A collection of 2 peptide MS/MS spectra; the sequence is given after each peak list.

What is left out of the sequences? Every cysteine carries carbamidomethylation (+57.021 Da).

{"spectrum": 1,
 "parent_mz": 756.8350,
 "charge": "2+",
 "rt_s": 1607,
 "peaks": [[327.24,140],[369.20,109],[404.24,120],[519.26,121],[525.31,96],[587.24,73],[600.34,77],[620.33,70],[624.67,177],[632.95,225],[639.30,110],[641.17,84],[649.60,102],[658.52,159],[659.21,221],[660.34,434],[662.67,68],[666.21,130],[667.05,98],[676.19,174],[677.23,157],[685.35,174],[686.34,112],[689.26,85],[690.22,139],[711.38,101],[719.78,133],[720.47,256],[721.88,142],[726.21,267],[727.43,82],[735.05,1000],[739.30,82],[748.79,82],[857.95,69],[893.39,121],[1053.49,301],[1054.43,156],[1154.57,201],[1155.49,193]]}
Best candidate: VMQTCNLFDCPK [99%]
Monoisotopic mass: 1511.6571 Da | Mass error: -1.1 ppm | Backbone bonds with an ion: 6 of 11 | Protein: ADAMTS-like protein 3 (ADAMTSL3, P82987) | Protein positions: 470-481
Identified fragments: 404.24 = y3, 519.26 = y4, 620.33 = b5, 632.95 = y10-H2O^2, 666.21 = y5, 893.39 = y7, 1053.49 = y8, 1054.43 = y8 isotope, 1154.57 = y9

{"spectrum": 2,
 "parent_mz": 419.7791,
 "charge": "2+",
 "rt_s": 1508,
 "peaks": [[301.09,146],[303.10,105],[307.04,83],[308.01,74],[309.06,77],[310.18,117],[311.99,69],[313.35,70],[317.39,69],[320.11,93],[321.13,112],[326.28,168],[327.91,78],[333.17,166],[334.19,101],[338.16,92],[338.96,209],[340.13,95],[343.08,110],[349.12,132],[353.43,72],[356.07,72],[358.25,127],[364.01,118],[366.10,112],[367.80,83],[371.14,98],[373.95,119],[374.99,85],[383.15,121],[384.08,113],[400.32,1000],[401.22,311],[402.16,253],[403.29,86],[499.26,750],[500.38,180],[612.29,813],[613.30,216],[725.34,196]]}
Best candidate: LLLVGAPR [85%]
Monoisotopic mass: 837.5436 Da | Mass error: +0.0 ppm | Backbone bonds with an ion: 5 of 7
Identified fragments: 343.08 = y3, 383.15 = y4-NH3, 400.32 = y4, 401.22 = y4 isotope, 499.26 = y5, 500.38 = y5 isotope, 612.29 = y6, 613.30 = y6 isotope, 725.34 = y7

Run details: Organism of origin: Homo sapiens. The study asks whether expression of LGALS3BP changes the protein cargo of neuroblastoma extracellular vesicles. A patient-derived neuroblastoma cell line that naturally lacks LGALS3BP (control) was compared with a matched line re-expressing LGALS3BP. Extracellular vesicles and whole-cell lysates from both lines were analysed by label-free shotgun proteomics, with one biological sample per condition in technical triplicate. Recorded for this sample: strain: hNB (patient-derived neuroblastoma cell line); health: neuroblastoma; genotype: control (lacking LGALS3BP); material: extracellular vesicles. The proteins were cleaved with trypsin. MS/MS acquired on LTQ Orbitrap Elite. Fragment masses are of low resolution, good to about 0.5 m/z.